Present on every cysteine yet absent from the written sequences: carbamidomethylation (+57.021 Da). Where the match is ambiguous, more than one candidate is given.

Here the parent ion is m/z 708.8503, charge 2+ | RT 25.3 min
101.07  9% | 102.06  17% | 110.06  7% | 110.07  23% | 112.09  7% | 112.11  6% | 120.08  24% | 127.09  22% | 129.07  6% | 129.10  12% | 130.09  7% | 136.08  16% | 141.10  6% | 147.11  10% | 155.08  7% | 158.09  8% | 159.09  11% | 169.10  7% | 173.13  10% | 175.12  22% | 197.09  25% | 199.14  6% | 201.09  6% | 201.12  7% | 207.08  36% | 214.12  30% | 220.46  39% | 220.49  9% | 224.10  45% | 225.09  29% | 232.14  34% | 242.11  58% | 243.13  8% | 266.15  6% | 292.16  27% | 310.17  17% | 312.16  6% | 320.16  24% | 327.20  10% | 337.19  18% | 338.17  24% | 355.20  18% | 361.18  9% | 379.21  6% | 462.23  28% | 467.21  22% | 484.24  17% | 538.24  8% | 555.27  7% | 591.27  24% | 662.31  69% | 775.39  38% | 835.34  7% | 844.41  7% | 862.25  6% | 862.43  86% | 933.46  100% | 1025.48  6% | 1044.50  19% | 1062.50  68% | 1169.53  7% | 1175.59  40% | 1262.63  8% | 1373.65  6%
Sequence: [Delta:H(2)C(2)]-QSLEASLAETEGR [highly likely, 85%]
Mods: an acetaldehyde adduct on the N-terminus
Monoisotopic mass: 1415.6892 Da
Explained intensity: 71%
Bonds covered: 12 of 12
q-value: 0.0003
Source protein: Keratin, type I cytoskeletal 10 (KRT10, P13645)
Protein's organism: Homo sapiens
Precursor neutral mass: 1415.686 Da
Order not shown by the fragments: none
Annotated peaks: 101.07 (imm Q), 102.06 (imm E), 112.09 (imm R-NH3), 127.09 (a1+), 155.08 (b1+), 158.09 (y1-NH3+), 173.13 (int. SL-CO), 175.12 (y1+), 201.09 (int. EA), 201.12 (int. SL), 214.12 (a2+), 224.10 (b2-H2O+), 225.09 (b2-NH3+), 232.14 (y2+), 242.11 (b2+), 243.13 (int. LE), 327.20 (a3+), 337.19 (b3-H2O+), 338.17 (b3-NH3+), 355.20 (b3+), 361.18 (y3+), 462.23 (y4+), 467.21 (b4-NH3+), 484.24 (b4+), 555.27 (b5+), 591.27 (y5+), 662.31 (y6+), 775.39 (y7+), 844.41 (y8-H2O+), 862.43 (y8+), 933.46 (y9+), 1044.50 (y10-H2O+), 1062.50 (y10+), 1175.59 (y11+), 1262.63 (y12+)

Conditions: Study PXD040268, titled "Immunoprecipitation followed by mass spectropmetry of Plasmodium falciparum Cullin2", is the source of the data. The sample was prepared from Plasmodium falciparum 3D7. Enzymatic digestion was performed using trypsin. How were the spectra acquired? On Q Exactive HF, using HCD.